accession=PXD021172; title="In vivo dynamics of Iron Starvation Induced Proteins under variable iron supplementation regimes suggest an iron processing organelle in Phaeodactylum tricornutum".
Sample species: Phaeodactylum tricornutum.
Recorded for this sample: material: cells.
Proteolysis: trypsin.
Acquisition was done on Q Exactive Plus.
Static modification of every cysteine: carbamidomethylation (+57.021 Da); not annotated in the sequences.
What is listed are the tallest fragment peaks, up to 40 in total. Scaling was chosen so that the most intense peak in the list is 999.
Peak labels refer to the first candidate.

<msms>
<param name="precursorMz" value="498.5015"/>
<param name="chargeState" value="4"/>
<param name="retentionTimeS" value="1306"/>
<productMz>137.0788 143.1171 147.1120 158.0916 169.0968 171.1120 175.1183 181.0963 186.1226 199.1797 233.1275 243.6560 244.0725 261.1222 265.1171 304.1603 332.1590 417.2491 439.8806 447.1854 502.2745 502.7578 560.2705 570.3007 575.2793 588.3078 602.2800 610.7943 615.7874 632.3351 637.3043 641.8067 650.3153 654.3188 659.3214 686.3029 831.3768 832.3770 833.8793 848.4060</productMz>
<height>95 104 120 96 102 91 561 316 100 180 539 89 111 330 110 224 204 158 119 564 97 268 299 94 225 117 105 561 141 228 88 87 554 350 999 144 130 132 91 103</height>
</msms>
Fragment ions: {"175.12": "y1", "304.16": "y2", "632.34": "y5", "848.41": "y7", "502.76": "y8²⁺", "560.27": "y9²⁺", "610.79": "y10²⁺", "659.32": "y11²⁺", "439.88": "y11³⁺", "833.88": "y14²⁺", "158.09": "y1-NH3", "831.38": "y7-NH3", "602.28": "y10-NH3²⁺", "650.32": "y11-H2O²⁺", "233.13": "int(PY-CO)", "261.12": "int(PY)", "332.16": "int(PYA)", "447.19": "int(PYAD)", "686.30": "int(PTDRTD)", "832.38": "y7-NH3 isotope"}
Peptide candidates:
1) VKPYADPTDRTDNTLER | 99%
Modifications: none
Chemical formula: C84H135N25O31
Theoretical neutral mass: 1989.9756 Da
Mass error: +0.7 ppm
Explained intensity: 69%
Bonds covered: 9 of 16
Neutral mass: 1989.977 Da
Order taken from the database: V1-P3, Y4-D6, T11-D12, N13-L15